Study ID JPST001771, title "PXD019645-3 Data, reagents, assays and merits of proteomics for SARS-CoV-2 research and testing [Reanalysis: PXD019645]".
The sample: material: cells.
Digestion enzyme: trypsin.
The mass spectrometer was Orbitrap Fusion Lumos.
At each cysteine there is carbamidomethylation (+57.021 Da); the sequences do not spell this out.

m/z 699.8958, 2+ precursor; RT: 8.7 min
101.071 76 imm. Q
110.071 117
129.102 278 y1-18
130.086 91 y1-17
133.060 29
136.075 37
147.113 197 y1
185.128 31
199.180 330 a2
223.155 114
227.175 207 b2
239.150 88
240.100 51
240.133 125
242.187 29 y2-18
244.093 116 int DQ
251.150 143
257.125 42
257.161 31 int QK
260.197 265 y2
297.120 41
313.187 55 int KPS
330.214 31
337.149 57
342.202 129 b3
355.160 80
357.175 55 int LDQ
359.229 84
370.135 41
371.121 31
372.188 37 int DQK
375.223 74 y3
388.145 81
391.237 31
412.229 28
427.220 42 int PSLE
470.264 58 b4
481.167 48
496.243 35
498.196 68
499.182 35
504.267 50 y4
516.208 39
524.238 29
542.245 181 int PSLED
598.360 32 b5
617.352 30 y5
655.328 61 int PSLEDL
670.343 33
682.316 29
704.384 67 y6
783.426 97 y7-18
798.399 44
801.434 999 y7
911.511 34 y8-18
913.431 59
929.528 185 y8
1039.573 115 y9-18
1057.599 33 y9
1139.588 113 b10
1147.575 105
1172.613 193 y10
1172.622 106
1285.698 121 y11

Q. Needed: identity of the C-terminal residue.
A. K, that is, lysine.

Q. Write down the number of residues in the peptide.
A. Its length is 12 residues.

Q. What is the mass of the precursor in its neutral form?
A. That works out to 1397.777 Da: (m/z − 1.00728) × 2.

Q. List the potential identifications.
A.
  LLDQKPSLEDLK (confidence 99%)

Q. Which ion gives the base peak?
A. It is y7 at m/z 801.434: the last 7 residues (PSLEDLK), charge 1+.

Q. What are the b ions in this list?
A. b2, b3, b4, b5 and b10.

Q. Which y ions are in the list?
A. y1, y2, y3, y4, y5, y6, y7, y8, y9, y10 and y11.

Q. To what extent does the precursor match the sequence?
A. That is an error of +0.3 ppm, since the calculated m/z is 699.8956.